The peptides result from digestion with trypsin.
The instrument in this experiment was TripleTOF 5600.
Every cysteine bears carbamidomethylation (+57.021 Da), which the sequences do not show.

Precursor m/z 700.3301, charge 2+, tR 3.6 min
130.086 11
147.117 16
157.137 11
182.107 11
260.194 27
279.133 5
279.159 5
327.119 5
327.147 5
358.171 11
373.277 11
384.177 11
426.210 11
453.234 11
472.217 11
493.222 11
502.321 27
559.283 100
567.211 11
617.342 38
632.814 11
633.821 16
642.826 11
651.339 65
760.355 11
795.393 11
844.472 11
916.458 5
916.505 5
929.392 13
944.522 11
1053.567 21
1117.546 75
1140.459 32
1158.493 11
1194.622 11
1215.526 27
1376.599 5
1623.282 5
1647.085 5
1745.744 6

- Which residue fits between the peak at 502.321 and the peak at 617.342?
  The residue mass of aspartate (D) is 115.027, which matches the gap of 115.021.

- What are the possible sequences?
  - ALGS(+79.97)M(+15.99)NLDELLK (prob. 99%)

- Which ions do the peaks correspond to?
  - 559.283: y10-H3PO4(2+)
- 1117.546: y10-H3PO4
- 651.339: precursor-H3PO4(2+)
- 617.342: y5
- 1140.459: b10
- 502.321: y4
- 260.194: y2
- 1215.526: y10
- 929.392: b9-H3PO4
- 130.086: y1-NH3
- 373.277: y3
- 844.472: y7
- 1158.493: y9